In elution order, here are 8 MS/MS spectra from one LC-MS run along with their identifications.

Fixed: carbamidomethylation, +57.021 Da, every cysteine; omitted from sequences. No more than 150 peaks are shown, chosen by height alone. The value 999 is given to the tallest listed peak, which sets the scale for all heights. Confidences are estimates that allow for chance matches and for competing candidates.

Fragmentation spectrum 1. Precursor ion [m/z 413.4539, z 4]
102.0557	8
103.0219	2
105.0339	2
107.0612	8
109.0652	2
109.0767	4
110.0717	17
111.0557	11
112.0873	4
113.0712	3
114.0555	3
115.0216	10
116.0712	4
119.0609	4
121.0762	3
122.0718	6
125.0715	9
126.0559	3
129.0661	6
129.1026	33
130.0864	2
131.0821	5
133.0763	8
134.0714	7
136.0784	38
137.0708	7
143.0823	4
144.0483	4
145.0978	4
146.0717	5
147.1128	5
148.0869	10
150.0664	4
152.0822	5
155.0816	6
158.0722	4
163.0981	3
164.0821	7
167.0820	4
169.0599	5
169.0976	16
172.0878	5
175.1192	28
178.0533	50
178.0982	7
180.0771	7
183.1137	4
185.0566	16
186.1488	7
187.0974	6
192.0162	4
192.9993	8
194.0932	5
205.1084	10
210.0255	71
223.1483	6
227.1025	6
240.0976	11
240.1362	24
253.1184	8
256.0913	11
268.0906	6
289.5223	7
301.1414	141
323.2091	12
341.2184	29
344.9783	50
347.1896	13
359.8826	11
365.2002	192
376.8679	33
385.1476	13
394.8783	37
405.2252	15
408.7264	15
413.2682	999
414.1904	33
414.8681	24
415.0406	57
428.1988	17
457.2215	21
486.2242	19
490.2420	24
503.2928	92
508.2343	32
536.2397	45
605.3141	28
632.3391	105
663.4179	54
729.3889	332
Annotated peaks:
* 175.12 = y1
* 503.29 = y4
* 632.34 = y5
* 729.39 = y6
* 365.20 = y6 2+
* 508.23 = y13 3+
* 536.24 = b4
* 169.10 = internal-AP
* 227.10 = internal-PE
* 102.06 = immonium E
* 112.09 = immonium R-NH3
* 136.08 = immonium Y
Interpretation: KYDEIDSAPEEKAR
Match confidence: highly likely, 90%
Next best: none

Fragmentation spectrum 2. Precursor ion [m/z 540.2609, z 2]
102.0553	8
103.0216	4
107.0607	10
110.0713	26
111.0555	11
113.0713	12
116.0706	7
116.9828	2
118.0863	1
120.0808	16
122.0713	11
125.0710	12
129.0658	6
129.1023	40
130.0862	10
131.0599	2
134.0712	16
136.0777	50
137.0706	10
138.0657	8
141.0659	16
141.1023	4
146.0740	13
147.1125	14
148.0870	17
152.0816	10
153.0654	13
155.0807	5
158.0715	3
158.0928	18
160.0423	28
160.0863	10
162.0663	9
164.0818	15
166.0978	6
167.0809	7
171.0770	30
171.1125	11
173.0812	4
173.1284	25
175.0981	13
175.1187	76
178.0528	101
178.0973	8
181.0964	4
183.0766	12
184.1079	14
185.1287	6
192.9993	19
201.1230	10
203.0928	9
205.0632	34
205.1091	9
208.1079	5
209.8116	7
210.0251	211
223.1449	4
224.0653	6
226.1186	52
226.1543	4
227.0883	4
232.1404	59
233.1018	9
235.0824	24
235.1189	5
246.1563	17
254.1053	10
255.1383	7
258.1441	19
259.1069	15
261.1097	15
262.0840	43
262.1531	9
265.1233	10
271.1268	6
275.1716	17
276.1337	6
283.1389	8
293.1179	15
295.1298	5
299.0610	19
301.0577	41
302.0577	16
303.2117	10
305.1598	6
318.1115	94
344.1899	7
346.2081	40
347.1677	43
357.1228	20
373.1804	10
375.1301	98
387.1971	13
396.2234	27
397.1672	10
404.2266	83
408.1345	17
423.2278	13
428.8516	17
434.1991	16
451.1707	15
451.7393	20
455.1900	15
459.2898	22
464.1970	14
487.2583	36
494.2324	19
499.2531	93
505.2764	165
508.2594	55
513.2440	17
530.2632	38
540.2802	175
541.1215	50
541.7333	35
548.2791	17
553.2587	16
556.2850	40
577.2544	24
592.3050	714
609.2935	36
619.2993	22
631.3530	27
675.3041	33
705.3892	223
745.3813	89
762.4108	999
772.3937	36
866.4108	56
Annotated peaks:
* 175.12 = y1
* 246.16 = y2
* 404.23 = y4
* 505.28 = y5
* 592.31 = y6
* 705.39 = y7
* 762.41 = y8
* 171.08 = b2
* 318.11 = b3
* 375.13 = b4
* 158.09 = y1-NH3
* 387.20 = y4-NH3
* 487.26 = y5-H2O
* 344.19 = y7-H2O 2+
* 745.38 = y8-NH3
* 153.07 = b2-H2O
* 357.12 = b4-H2O
* 508.26 = precursor-CH4SO 2+
* 171.11 = internal-GL
* 173.13 = internal-LS-CO
* 201.12 = internal-LS
* 205.06 = internal-GM[Oxidation]
* 258.14 = internal-GLS
* 262.08 = internal-GM[Oxidation]G
Interpretation: [Acetyl]-AGM[Oxidation]GLSTGTAR
Match confidence: almost certain, 99%
Next best: none

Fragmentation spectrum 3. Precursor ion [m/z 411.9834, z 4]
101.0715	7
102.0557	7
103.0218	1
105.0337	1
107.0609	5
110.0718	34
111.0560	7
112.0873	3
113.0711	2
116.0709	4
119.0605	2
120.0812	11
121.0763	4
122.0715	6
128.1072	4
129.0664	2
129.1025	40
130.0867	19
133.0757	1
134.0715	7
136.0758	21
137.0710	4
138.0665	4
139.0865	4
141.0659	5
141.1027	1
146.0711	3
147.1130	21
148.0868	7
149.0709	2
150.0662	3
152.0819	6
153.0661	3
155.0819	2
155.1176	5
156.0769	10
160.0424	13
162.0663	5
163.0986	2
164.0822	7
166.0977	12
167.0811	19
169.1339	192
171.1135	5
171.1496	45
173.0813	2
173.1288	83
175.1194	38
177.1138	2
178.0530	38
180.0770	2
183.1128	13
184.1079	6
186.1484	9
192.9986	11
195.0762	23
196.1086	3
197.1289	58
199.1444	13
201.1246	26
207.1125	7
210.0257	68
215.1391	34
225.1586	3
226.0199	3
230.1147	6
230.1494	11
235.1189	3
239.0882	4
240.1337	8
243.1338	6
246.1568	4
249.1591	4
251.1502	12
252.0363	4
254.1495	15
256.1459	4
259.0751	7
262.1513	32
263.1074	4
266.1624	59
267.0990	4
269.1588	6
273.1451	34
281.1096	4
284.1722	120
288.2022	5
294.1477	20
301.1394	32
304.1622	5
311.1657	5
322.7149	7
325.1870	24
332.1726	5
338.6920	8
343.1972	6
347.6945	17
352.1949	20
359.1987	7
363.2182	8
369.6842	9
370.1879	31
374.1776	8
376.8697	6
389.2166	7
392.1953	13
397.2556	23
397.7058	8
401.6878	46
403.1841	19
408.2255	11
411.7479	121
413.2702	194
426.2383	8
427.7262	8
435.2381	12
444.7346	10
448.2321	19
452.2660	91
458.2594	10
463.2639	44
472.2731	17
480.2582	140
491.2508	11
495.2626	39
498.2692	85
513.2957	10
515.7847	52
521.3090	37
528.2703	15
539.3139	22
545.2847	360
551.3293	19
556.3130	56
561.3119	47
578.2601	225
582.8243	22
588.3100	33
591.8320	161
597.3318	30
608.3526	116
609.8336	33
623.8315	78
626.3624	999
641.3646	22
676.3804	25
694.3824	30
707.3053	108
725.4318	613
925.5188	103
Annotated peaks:
* 147.11 = y1
* 294.15 = y2
* 444.73 = y7 2+
* 495.26 = y8 2+
* 588.31 = y10 2+
* 623.83 = y11 2+
* 199.14 = b2
* 676.38 = b13 2+
* 129.10 = y1-H2O
* 130.09 = y1-NH3
* 230.15 = y2-CH4SO
* 925.52 = y8-CH4SO
* 463.26 = y8-CH4SO 2+
* 556.31 = y10-CH4SO 2+
* 591.83 = y11-CH4SO 2+
* 539.31 = b6-H2O
* 171.15 = a2
* 110.07 = immonium H
* 112.09 = immonium R-NH3
Interpretation: VVTVASVTHRTTVM[Oxidation]K
Match confidence: highly likely, 90%
Next best: none

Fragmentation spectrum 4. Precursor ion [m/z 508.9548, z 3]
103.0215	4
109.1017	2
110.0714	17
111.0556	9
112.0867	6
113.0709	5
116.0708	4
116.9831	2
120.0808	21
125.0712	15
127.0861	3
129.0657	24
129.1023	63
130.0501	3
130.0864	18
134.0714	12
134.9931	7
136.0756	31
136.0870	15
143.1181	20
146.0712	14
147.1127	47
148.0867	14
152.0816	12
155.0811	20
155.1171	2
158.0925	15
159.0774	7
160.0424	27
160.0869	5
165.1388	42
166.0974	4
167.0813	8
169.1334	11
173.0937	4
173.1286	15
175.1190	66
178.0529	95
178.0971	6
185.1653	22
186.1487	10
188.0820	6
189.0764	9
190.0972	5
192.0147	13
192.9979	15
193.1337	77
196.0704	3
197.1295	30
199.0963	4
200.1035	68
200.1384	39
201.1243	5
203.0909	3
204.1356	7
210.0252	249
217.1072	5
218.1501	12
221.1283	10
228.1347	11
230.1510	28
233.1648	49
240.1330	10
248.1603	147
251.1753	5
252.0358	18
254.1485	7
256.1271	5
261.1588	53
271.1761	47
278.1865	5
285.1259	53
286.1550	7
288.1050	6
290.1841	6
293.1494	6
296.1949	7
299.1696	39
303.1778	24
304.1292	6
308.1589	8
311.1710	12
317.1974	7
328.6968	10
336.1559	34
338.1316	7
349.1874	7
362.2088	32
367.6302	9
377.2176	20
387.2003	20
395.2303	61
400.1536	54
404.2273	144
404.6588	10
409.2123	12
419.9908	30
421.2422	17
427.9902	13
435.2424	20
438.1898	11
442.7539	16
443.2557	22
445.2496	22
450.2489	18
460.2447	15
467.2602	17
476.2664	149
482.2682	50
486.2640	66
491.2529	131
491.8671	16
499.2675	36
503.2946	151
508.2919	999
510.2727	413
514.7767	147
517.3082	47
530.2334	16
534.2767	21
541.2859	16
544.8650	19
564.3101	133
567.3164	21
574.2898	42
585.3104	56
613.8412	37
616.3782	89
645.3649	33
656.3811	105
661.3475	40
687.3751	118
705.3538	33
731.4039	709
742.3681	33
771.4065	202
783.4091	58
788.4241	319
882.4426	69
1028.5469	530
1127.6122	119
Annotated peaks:
* 147.11 = y1
* 218.15 = y2
* 443.26 = y5
* 656.38 = y7
* 328.70 = y7 2+
* 771.41 = y8
* 442.75 = y9 2+
* 486.26 = y10 2+
* 1028.55 = y11
* 514.78 = y11 2+
* 1127.61 = y12
* 564.31 = y12 2+
* 613.84 = y13 2+
* 129.07 = b2
* 200.10 = b3
* 299.17 = b4
* 129.10 = y1-H2O
* 130.09 = y1-NH3
* 200.14 = y2-H2O
* 201.12 = y2-NH3
* 271.18 = y3-H2O
* 111.06 = b2-H2O
* 240.13 = internal-PAA
* 112.09 = immonium R-NH3
Interpretation: GAAVVVGSLDGRGPAAK
Match confidence: almost certain, 99%
Next best: none

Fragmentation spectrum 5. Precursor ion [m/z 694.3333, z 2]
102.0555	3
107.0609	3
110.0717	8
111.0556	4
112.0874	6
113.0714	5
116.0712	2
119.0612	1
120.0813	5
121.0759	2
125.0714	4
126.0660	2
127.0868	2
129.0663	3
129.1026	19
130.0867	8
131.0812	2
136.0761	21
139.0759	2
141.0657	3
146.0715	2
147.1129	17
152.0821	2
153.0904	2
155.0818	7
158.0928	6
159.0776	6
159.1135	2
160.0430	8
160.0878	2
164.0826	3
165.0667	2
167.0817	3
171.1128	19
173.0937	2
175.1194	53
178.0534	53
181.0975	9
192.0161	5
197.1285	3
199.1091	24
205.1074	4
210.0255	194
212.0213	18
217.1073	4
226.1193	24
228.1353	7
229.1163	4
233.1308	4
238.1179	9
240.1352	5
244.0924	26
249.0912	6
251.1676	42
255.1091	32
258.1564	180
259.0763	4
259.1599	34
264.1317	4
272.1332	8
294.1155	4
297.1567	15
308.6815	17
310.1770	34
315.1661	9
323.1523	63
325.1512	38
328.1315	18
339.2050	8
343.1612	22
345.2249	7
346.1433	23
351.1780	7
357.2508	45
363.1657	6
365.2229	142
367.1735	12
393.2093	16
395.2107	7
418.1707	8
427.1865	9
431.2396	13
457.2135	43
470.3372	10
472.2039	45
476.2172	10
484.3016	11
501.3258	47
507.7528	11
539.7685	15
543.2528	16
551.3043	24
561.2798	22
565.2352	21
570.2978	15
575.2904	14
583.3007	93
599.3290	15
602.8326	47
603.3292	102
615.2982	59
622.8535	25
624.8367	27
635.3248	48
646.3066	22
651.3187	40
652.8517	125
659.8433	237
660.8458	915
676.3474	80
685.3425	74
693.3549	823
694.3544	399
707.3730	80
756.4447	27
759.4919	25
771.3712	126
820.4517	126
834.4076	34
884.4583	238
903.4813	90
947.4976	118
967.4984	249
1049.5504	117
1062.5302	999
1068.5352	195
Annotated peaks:
* 147.11 = y1
* 310.18 = y2
* 457.21 = y3
* 570.30 = y4
* 771.37 = y6
* 884.46 = y7
* 615.30 = y10 2+
* 159.08 = b2
* 129.10 = y1-H2O
* 130.09 = y1-NH3
* 707.37 = y6-CH4SO
* 967.50 = y8-CH4SO
* 1068.54 = y9-CH4SO
* 583.30 = y10-CH4SO 2+
* 141.07 = b2-H2O
* 238.12 = b3-H2O
* 131.08 = a2
* 228.14 = a3
* 136.08 = immonium Y
Interpretation: GTPTM[Oxidation]LNSLM[Oxidation]YK
Match confidence: highly likely, 90%
Next best: none

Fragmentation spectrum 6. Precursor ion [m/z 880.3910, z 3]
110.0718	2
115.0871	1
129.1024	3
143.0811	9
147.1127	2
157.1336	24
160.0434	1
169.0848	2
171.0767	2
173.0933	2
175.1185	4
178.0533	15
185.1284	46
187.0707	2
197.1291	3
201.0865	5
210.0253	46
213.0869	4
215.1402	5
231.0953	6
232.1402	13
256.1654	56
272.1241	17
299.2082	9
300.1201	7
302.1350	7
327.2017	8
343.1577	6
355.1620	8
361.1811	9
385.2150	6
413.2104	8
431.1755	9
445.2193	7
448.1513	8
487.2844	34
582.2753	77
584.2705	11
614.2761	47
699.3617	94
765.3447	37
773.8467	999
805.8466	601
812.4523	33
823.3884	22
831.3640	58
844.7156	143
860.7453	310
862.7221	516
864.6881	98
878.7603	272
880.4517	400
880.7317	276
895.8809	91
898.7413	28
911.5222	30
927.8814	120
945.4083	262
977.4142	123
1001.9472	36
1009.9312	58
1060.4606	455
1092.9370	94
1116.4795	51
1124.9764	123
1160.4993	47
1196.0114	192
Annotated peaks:
* 175.12 = y1
* 232.14 = y2
* 361.18 = y3
* 614.28 = y10 2+
* 805.85 = y14 2+
* 927.88 = y16 2+
* 977.41 = y17 2+
* 185.13 = b2
* 256.17 = b3
* 327.20 = b4
* 582.28 = y10-CH4SO 2+
* 773.85 = y14-CH4SO 2+
* 895.88 = y16-CH4SO 2+
* 157.13 = a2
* 299.21 = a4
* 272.12 = internal-AAE
* 302.14 = internal-AET
* 431.18 = internal-AETE
Interpretation: ALAAETEVEDGPNDEGEM[Oxidation]FTREGR
Match confidence: highly likely, 90%
Next best: none

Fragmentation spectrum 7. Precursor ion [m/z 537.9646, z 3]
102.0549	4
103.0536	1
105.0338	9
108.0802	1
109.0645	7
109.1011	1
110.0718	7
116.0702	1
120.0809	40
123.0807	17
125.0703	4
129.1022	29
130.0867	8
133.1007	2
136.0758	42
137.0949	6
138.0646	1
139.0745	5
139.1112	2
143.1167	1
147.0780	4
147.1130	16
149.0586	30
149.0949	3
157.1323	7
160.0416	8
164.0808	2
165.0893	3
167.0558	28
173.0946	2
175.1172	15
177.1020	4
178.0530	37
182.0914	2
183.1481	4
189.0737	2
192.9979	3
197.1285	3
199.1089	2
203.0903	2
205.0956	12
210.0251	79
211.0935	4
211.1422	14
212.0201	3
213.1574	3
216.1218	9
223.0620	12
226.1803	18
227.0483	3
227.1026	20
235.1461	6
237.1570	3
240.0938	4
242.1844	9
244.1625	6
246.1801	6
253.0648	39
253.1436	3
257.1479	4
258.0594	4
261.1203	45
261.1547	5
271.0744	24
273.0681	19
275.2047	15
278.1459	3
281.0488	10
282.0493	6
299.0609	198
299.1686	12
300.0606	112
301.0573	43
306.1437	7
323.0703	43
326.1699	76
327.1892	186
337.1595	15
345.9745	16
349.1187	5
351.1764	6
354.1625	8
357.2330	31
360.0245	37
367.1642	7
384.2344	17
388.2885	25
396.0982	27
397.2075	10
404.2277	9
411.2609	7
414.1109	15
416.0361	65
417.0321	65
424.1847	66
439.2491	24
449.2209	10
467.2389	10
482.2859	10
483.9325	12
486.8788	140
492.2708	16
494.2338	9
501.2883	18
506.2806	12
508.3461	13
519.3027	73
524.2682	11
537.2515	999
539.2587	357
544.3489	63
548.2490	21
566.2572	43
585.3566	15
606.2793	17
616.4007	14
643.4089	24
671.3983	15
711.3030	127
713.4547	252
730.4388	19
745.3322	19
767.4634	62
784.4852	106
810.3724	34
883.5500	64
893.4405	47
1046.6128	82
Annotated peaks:
* 147.11 = y1
* 275.20 = y2
* 388.29 = y3
* 616.40 = y5
* 713.45 = y6
* 357.23 = y6 2+
* 784.49 = y7
* 883.55 = y8
* 1046.61 = y9
* 205.10 = b2
* 306.14 = b3
* 566.26 = b5
* 129.10 = y1-H2O
* 130.09 = y1-NH3
* 767.46 = y7-NH3
* 384.23 = y7-NH3 2+
* 548.25 = b5-H2O
* 711.30 = b6-H2O
* 810.37 = b7-H2O
* 177.10 = a2
* 278.15 = a3
* 326.17 = internal-PEV
* 397.21 = internal-VAPE
* 424.18 = internal-PYY
* 439.25 = internal-PEVL
* 102.05 = immonium E
* 120.08 = immonium F
* 136.08 = immonium Y
Interpretation: FGTPYYVAPEVLKK
Match confidence: almost certain, 99%
Next best: none

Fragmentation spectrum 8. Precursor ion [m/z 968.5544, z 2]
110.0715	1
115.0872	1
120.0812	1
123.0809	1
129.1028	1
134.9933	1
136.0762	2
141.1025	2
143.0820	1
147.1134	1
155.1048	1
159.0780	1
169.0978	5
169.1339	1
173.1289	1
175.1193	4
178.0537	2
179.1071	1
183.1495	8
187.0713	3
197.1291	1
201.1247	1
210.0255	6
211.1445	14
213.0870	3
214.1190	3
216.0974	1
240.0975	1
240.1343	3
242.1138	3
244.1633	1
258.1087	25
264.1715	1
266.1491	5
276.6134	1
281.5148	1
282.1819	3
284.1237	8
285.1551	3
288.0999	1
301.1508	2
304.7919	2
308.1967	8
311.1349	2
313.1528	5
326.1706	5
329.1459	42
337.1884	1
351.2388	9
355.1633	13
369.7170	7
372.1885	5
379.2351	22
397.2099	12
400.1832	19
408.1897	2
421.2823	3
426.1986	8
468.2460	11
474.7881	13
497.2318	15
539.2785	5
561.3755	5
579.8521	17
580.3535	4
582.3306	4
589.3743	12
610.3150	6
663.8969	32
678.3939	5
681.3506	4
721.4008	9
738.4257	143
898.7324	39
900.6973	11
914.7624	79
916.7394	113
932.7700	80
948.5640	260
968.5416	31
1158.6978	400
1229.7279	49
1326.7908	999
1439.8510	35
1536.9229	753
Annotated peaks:
* 175.12 = y1
* 738.43 = y8
* 948.56 = y10
* 474.79 = y10 2+
* 1158.70 = y12
* 579.85 = y12 2+
* 1229.73 = y13
* 1326.79 = y14
* 663.90 = y14 2+
* 1536.92 = y16
* 187.07 = b2
* 258.11 = b3
* 329.15 = b4
* 400.18 = b5
* 497.23 = b6
* 610.32 = b7
* 721.40 = y8-NH3
* 240.10 = b3-H2O
* 311.13 = b4-H2O
* 159.08 = a2
* 301.15 = a4
* 372.19 = a5
* 115.09 = internal-AA-CO
* 141.10 = internal-AP-CO
* 143.08 = internal-AA
* 169.10 = internal-AP
* 183.15 = internal-PL-CO
* 211.14 = internal-PL
* 214.12 = internal-AAA
* 240.13 = internal-AAP
* 266.15 = internal-PAP
* 282.18 = internal-APL
* 285.16 = internal-AAAA
* 308.20 = internal-PLP
* 379.24 = internal-APLP
* 421.28 = internal-PLPL
* 589.37 = internal-PLPAPL
* 580.35 = y12 2+ isotope
Interpretation: DAAAAPLPAPLPLPGPAGALR
Match confidence: highly likely, 90%
Next best: none

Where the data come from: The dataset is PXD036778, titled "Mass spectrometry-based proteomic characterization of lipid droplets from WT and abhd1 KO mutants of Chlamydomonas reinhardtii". Sample species: Chlamydomonas reinhardtii. Lipid droplets isolated by sucrose gradient flotation from French-press lysed N-starved cells, detergent and salt washed, trypsin digested, nanoLC-MS/MS on Q Exactive HF, label-free. The sample: material: isolated lipid droplets; treatment: nitrogen starvation; genotype: wild type. Protein cleavage by trypsin. The instrument used was Q Exactive HF.